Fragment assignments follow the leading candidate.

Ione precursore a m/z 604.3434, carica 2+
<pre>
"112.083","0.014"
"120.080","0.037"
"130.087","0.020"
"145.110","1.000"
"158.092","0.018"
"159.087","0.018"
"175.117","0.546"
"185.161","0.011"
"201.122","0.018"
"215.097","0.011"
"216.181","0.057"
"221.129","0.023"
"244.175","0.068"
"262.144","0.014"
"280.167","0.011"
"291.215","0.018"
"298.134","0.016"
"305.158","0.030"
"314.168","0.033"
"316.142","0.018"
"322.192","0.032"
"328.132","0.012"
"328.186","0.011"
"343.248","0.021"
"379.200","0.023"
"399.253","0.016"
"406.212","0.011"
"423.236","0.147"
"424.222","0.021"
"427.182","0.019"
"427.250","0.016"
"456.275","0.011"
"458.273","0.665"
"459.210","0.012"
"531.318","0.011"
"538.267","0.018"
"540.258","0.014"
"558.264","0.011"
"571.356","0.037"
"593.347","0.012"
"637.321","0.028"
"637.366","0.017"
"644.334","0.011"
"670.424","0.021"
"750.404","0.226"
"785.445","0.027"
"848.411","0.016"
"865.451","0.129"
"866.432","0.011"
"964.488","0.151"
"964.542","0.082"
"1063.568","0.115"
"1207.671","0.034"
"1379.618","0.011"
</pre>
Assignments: F immonium at 120.08, whole tag at 145.11, y1-NH3 at 158.09, y1 at 175.12, a1 at 216.18, b1 at 244.18, y2-NH3 at 305.16, y2 at 322.19, int(VDI) at 328.19, b2 at 343.25, y3-NH3 at 406.21, y3 at 423.24, y7-H2O²⁺ at 424.22, int(VDIV) at 427.25, b3 at 458.27, y4 at 538.27, b4 at 571.36, y5 at 637.32, b5 at 670.42, y6 at 750.40, b6 at 785.45, y7-NH3 at 848.41, y7 at 865.45, precursor at 1207.67
Top hit: [+144.1021]-VVDIVDTFR [very high]
Modifications: an iTRAQ 4-plex tag on the N-terminus; Chemical formula: C52[13C]3H90N13[15N]O16; Calculated monoisotopic mass: 1206.6730 Da; Error: -0.6 ppm; Intensity explained: 81%; Cleavages seen: 8 of 8; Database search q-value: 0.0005; Residues the ladder does not order: none

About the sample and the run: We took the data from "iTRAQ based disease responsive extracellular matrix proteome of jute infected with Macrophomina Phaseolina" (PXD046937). Sample from Corchorus olitorius. Sample details: run type: fraction series; material: seedling extracellular matrix; extract: CaCl2-extracted cell wall proteins; itraq mix: uninfected control (114), Macrophomina phaseolina infected 24 h (115), 48 h (116), 96 h (117); fraction: SCX fraction 3. Proteins were digested with trypsin. The instrument used was TripleTOF 6600.